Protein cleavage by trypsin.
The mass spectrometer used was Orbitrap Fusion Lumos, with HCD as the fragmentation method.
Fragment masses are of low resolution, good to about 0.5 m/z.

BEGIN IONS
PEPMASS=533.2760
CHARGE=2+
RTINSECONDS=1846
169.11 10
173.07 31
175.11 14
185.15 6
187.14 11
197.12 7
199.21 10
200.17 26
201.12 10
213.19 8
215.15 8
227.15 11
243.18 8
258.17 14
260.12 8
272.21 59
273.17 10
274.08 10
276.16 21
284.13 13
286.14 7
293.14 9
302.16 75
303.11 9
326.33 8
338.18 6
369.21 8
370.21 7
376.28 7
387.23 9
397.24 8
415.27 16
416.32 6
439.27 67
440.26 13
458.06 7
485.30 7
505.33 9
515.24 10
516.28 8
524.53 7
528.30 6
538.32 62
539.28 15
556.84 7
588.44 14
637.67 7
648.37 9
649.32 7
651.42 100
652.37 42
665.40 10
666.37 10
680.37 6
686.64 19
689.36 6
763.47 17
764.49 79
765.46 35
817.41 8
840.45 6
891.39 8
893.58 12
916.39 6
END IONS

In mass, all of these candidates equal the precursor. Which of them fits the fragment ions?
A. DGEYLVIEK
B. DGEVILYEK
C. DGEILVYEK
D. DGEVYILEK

Answer: C (DGEILVYEK).

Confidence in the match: 0.99
Peak assignments: [(173.07, "b2"), (258.17, "y2-H2O"), (274.08, "a3"), (276.16, "y2"), (284.13, "b3-H2O"), (302.16, "b3"), (326.33, "y5²⁺"), (387.23, "a4"), (397.24, "b4-H2O"), (415.27, "b4"), (439.27, "y3"), (440.26, "y3 iso1"), (524.53, "precursor-H2O²⁺"), (528.30, "b5"), (538.32, "y4"), (539.28, "y4 iso1"), (651.42, "y5"), (652.37, "y5 iso1"), (764.49, "y6"), (765.46, "y6 iso1"), (893.58, "y7")]